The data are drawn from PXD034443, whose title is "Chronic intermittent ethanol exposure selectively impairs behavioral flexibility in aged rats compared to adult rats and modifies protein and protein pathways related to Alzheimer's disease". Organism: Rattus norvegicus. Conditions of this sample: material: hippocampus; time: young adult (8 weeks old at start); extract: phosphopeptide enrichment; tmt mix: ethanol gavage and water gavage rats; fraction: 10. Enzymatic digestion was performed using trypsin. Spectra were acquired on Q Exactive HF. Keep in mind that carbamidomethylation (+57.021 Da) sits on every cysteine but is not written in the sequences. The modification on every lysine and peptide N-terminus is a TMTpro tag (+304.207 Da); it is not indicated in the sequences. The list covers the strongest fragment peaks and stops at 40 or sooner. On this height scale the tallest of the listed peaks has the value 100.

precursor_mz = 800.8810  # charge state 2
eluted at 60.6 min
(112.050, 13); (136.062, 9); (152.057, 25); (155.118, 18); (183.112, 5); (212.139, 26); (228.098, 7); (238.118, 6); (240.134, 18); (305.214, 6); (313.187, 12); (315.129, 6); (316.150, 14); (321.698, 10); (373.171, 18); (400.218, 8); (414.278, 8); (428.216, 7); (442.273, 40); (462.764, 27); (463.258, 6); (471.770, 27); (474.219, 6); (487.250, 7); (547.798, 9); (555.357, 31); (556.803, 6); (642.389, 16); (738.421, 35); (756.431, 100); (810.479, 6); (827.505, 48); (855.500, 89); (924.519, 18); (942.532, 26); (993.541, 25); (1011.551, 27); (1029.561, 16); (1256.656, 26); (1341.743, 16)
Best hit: HLSNVSSTGS[Phospho]ID
Match confidence: likely, 65%
Close rivals: HLSNVSST[Phospho]GSID [long shot, 30%]
The fragments leave the site open.
Observed mass: 1599.747 Da
What each peak is (best match):
305.214: tag ion
316.150: y3-H3PO4
373.171: y4-H3PO4
414.278: a1
442.273: b1
462.764: b6-H2O++
463.258: b6-NH3++
471.770: b6++
474.219: y5-H3PO4
555.357: b2
556.803: b8-H2O++
642.389: b3
738.421: b4-H2O
756.431: b4
827.505: a5
855.500: b5
924.519: b6-H2O
942.532: b6
1011.551: b7-H2O
1029.561: b7
1256.656: b10-H3PO4